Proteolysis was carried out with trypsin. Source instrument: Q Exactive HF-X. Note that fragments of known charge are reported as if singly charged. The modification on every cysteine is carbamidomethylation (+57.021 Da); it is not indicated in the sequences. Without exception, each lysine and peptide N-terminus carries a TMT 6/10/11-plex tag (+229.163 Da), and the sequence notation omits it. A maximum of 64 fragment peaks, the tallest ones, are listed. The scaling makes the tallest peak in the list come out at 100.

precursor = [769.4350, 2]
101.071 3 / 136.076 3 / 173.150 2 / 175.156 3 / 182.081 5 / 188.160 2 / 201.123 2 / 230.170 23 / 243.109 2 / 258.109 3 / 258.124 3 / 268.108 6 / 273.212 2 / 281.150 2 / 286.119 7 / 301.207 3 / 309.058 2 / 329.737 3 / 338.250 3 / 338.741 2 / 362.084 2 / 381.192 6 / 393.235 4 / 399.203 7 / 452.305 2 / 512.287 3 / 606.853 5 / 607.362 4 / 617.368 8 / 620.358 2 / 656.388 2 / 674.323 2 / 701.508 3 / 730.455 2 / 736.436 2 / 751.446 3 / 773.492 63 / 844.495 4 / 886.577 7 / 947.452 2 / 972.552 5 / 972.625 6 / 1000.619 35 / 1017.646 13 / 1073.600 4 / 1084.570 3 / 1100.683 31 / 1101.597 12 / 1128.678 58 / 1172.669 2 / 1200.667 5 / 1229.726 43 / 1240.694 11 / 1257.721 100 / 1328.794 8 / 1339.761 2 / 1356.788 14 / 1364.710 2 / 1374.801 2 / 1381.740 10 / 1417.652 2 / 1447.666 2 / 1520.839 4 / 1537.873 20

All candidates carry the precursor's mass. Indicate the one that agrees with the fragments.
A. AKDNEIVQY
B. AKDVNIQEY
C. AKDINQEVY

Selected: C, AKDINQEVY. Series b and y, matched ions: 4 for A, 4 for B and 9 for C.

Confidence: 0.99
Matched peaks: 182.081 y1 | 281.150 y2 | 301.207 b1 | 773.492 b3 | 886.577 b4 | 1000.619 b5 | 1128.678 b6 | 1257.721 b7 | 1356.788 b8 | 1240.694 b7-NH3 | 620.358 b7-H2O²⁺ | 1339.761 b8-NH3 | 273.212 a1 | 972.625 a5 | 1100.683 a6 | 1229.726 a7 | 1328.794 a8 | 1537.873 parent | 243.109 int(NQ) | 258.109 int(QE) | 101.071 immonium Q | 136.076 immonium Y | 230.170 whole tag